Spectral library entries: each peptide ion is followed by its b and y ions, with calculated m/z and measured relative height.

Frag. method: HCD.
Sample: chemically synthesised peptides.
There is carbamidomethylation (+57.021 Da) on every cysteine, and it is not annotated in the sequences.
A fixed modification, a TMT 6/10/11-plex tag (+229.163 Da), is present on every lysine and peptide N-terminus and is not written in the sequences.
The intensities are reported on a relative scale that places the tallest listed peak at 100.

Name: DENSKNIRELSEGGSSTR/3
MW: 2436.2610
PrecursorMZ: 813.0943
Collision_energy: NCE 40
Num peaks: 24
175.119 100 y_1
276.167 8 y_2
345.197 55 b_1
363.199 9 y_3
474.240 19 b_2
507.252 6 y_5
516.790 11 b_5^2+
564.274 45 y_6
573.811 15 b_6^2+
588.283 15 b_3
630.353 8 b_7^2+
675.315 11 b_4
693.316 9 y_7
708.404 6 b_8^2+
780.348 19 y_8
893.432 19 y_9
937.505 8 b_12^2+
966.015 8 b_13^2+
982.522 9 y_16^2+
994.526 6 b_14^2+
1022.475 17 y_10
1047.043 11 y_17^2+
1081.558 6 b_16^2+
1132.082 26 b_17^2+

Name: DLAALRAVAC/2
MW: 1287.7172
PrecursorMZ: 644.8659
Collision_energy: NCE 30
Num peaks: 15
179.048 34 y_1
250.086 31 y_2
345.197 66 b_1
435.274 38 b_6^2+
458.281 22 b_2
470.793 18 b_7^2+
520.327 39 b_8^2+
529.318 19 b_3
555.845 100 b_9^2+
576.292 10 y_5
600.355 30 b_4
713.440 12 b_5
760.413 11 y_7
831.451 25 y_8
944.535 46 y_9

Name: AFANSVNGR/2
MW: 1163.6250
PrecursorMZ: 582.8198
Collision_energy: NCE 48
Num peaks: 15
175.119 70 y_1
232.140 29 y_2
301.207 100 b_1
346.183 20 y_3
445.252 14 y_4
448.276 88 b_2
519.313 78 b_3
532.284 19 y_5
633.356 92 b_4
646.327 10 y_6
717.364 13 y_7
720.388 36 b_5
819.456 3 b_6
864.432 11 y_8
933.499 2 b_7

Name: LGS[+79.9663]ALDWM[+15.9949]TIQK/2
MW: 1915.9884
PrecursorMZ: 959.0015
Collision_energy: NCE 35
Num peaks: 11
343.254 57 b_1
376.276 100 y_1
400.276 36 b_2
504.334 73 y_2
617.418 35 y_3
718.466 35 y_4
751.395 12 b_5
866.422 25 b_6
1051.581 20 y_6
1166.608 6 y_7
1350.729 5 y_9

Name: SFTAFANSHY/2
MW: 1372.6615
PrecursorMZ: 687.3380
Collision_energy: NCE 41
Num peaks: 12
182.081 2 y_1
317.202 17 b_1
319.140 22 y_2
406.172 4 y_3
464.271 19 b_2
520.215 1 y_4
565.318 45 b_3
636.355 100 b_4
783.424 64 b_5
854.461 32 b_6
968.504 22 b_7
1055.536 4 b_8

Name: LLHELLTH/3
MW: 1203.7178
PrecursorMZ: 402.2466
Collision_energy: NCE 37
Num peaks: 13
156.077 91 y_1
257.124 32 y_2
297.202 42 b_3^2+
343.254 85 b_1
361.724 39 b_4^2+
370.208 7 y_3
375.201 2 y_6^2+
418.266 8 b_5^2+
456.338 100 b_2
483.293 3 y_4
593.397 15 b_3
612.335 3 y_5
722.440 7 b_4

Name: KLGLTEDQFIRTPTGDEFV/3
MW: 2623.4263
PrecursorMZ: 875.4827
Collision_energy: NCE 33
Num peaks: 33
118.086 12 y_1
265.155 53 y_2
294.218 13 b_1^2+
350.760 10 b_2^2+
379.270 21 b_3^2+
435.812 23 b_4^2+
486.336 21 b_5^2+
550.858 25 b_6^2+
587.428 9 b_1
608.371 100 b_7^2+
672.400 40 b_8^2+
700.512 5 b_2
745.935 26 b_9^2+
757.534 3 b_3
764.346 9 y_7
802.477 12 b_10^2+
865.394 4 y_8
870.618 3 b_4
880.527 14 b_11^2+
931.051 9 b_12^2+
971.665 2 b_5
1021.495 9 y_9
1030.101 6 b_14^2+
1058.612 6 b_15^2+
1100.708 3 b_6
1116.125 38 b_16^2+
1134.579 9 y_10
1180.647 35 b_17^2+
1215.735 10 b_7
1254.181 3 b_18^2+
1281.647 6 y_11
1409.706 7 y_12
1524.733 3 y_13

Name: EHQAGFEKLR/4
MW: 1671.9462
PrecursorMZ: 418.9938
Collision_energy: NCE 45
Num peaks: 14
175.119 39 y_1
248.639 13 b_2^2+
288.203 5 y_2
312.669 7 b_3^2+
323.234 4 y_3^2+
348.187 1 b_4^2+
359.213 100 b_1
376.698 1 b_5^2+
387.755 3 y_4^2+
461.290 2 y_5^2+
489.800 6 y_6^2+
496.272 32 b_2
525.319 5 y_7^2+
624.330 2 b_3

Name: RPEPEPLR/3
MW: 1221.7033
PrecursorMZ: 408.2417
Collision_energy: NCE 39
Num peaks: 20
175.119 75 y_1
193.132 4 y_3^2+
193.639 12 b_1^2+
242.166 4 b_2^2+
288.203 5 y_2
306.179 9 y_5^2+
306.687 61 b_3^2+
355.213 17 b_4^2+
385.256 81 y_3
419.227 7 y_7^2+
419.735 100 b_5^2+
468.261 47 b_6^2+
483.324 2 b_2
514.298 8 y_4
524.803 10 b_7^2+
611.351 58 y_5
612.367 20 b_3
740.394 2 y_6
837.446 11 y_7
838.462 10 b_5

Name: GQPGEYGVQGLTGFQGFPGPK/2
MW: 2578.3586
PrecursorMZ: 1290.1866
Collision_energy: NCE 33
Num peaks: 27
287.192 5 b_1
376.276 5 y_1
415.250 33 b_2
473.328 16 y_2
530.350 5 y_3
569.324 3 b_4
627.403 100 y_4
698.367 16 b_5
774.471 7 y_5
831.493 14 y_6
861.430 10 b_6
918.452 5 b_7
959.551 5 y_7
1017.520 10 b_8
1083.065 7 y_19^2+
1106.620 3 y_8
1145.579 9 b_9
1163.641 7 y_9
1202.600 3 b_10
1264.689 7 y_10
1315.684 5 b_11
1416.732 3 b_12
1434.794 3 y_12
1562.853 2 y_13
1620.822 2 b_14
1748.880 2 b_15
1952.970 2 b_17

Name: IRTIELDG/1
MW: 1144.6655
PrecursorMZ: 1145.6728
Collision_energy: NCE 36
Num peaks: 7
343.254 25 b_1
499.355 17 b_2
600.403 5 b_3
803.426 5 y_7
842.530 31 b_5
955.614 6 b_6
1070.641 100 b_7

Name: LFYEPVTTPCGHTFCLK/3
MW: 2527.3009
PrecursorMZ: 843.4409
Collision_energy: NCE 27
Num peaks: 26
343.254 26 b_1
376.276 44 y_1
489.360 19 y_2
490.323 16 b_2
517.786 21 y_6^2+
546.297 12 y_7^2+
649.390 28 y_3
653.386 16 b_3
674.839 100 y_9^2+
725.363 21 y_10^2+
775.886 13 y_11^2+
782.429 76 b_4
796.459 54 y_4
816.408 32 b_12^2+
866.932 15 b_13^2+
873.947 16 y_13^2+
879.481 8 b_5
897.507 49 y_5
940.466 9 b_14^2+
978.550 21 b_6
1034.565 7 y_6
1079.597 15 b_7
1091.587 8 y_7
1180.645 22 b_8
1251.618 6 y_8
1348.670 13 y_9